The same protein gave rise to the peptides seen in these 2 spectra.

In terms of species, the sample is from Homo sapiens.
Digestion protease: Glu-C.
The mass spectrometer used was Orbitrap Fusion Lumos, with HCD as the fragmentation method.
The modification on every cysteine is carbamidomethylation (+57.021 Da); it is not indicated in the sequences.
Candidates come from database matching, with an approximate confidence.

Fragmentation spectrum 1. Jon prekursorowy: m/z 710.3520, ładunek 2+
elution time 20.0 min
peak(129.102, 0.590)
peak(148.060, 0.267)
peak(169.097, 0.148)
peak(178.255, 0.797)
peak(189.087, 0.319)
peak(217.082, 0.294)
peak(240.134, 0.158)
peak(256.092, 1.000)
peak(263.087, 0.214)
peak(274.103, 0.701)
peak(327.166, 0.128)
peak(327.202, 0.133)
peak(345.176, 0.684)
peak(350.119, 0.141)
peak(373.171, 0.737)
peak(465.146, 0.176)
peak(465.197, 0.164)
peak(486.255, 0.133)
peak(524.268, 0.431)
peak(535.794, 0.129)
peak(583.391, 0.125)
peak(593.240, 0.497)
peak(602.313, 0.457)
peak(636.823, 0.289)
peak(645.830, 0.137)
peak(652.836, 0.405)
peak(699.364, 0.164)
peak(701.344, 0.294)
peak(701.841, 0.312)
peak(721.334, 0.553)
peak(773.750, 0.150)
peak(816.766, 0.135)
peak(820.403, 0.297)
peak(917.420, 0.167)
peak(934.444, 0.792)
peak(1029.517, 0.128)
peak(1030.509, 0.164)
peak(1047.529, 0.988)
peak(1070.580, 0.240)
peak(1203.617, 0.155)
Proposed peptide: DTGVLNVKKN[Deamidated]SDE (prob. 0.99)
Annotated peaks: 148.060 y1; 189.087 a2; 217.082 b2; 256.092 b3-18; 263.087 y2; 274.103 b3; 327.202 internal VLN; 345.176 a4; 350.119 y3; 373.171 b4; 465.146 y4; 486.255 b5; 524.268 y9^2; 535.794 b10^2; 593.240 y5; 602.313 y11^2; 636.823 b12^2; 652.836 y12^2; 699.364 b7; 701.344 parent-18^2; 701.841 parent-17^2; 721.334 y6; 820.403 y7; 917.420 y8-17; 934.444 y8; 1029.517 y9-18; 1030.509 y9-17; 1047.529 y9; 1070.580 b10; 1203.617 y11

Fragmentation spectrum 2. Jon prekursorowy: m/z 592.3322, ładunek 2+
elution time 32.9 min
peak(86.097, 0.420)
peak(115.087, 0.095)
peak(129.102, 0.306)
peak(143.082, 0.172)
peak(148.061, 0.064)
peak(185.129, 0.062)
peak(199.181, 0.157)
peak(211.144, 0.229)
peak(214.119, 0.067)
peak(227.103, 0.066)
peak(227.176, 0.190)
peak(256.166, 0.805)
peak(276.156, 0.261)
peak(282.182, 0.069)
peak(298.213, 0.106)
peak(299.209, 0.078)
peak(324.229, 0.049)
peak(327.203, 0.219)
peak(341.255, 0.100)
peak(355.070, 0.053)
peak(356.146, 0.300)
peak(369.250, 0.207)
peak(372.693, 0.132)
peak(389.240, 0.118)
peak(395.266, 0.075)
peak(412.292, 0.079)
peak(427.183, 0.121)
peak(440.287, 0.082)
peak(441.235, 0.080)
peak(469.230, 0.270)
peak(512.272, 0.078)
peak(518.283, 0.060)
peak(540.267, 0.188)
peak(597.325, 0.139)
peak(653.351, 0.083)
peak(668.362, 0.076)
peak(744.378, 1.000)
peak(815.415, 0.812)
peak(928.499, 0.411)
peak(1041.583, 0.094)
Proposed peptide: AALLAPEEIKE (prob. 0.99)
Annotated peaks: 86.097 L/I immonium; 115.087 a2; 143.082 b2; 148.061 y1; 185.129 internal AL; 199.181 internal LL-28; 227.103 internal PE; 227.176 internal LL; 256.166 b3; 276.156 y2; 282.182 internal LAP; 298.213 internal ALL; 341.255 a4; 356.146 internal PEE; 369.250 b4; 372.693 y6^2; 389.240 y3; 395.266 internal LLAP; 412.292 a5; 427.183 internal APEE; 440.287 b5; 469.230 internal PEEI; 518.283 y4; 597.325 internal PEEIK; 744.378 y6; 815.415 y7; 928.499 y8; 1041.583 y9

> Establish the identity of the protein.
U3 small nucleolar ribonucleoprotein protein MPP10 (MPHOSPH10, O00566).

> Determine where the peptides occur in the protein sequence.
DTGVLNVKKNSDE (343-355), AALLAPEEIKE (546-556).

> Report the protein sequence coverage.
Of the 681 residues in the protein, the peptides cover 24, or 4%.